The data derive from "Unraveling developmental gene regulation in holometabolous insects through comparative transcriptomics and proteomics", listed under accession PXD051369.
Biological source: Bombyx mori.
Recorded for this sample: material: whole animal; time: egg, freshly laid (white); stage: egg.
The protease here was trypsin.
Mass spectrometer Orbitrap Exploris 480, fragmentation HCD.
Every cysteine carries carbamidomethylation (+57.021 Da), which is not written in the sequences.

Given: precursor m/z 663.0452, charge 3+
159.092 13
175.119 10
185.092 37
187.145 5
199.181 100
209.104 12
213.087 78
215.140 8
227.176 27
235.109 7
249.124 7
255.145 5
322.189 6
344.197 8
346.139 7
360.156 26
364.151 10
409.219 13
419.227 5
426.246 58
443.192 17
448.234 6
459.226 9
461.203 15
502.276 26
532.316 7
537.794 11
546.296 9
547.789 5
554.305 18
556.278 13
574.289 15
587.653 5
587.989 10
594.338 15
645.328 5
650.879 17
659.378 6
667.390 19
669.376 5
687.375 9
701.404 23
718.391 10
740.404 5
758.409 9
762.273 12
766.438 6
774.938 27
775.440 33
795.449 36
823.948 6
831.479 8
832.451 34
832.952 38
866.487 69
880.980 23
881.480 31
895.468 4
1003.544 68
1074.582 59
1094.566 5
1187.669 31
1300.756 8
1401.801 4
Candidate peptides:
1. LLPDFTLLAHAQLQPGPR [high]
Modifications: none; Monoisotopic mass: 1986.1051 Da; Precursor mass error: +4.4 ppm; Matched intensity: 86%; Bond coverage: 14 of 17; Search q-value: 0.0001; Protein match: Uncharacterized protein (A0A8R1WHV7); Position in protein: 689-706; Taxon: Bombyx mori; Measured neutral mass: 1986.114 Da; Stretches of unproven order: P15-P17
Interpreted peaks:
y1: 175.119
int(PD-CO): 185.092
int(TL-CO): 187.145
a2: 199.181
int(AH): 209.104
int(PD): 213.087
int(TL): 215.140
b2: 227.176
int(FT): 249.124
y2-NH3: 255.145
int(LAH): 322.189
int(DFT-H2O): 346.139
int(PDF): 360.156
int(DFT): 364.151
y4-NH3: 409.219
y4: 426.246
int(PDFT): 461.203
y9 2+: 502.276
y10 2+: 537.794
y5: 554.305
int(PDFTL): 574.289
y16 3+: 587.653
y16 3+ M+1: 587.989
y11 2+: 594.338
y12 2+: 650.879
a6: 659.378
y6: 667.390
b6: 687.375
y13 2+: 701.404
y14 2+: 774.938
y14 2+ M+1: 775.440
y7: 795.449
y15 2+: 832.451
y15 2+ M+1: 832.952
y8: 866.487
y16 2+: 880.980
y16 2+ M+1: 881.480
y9: 1003.544
y10: 1074.582
y11: 1187.669
y12: 1300.756
y13: 1401.801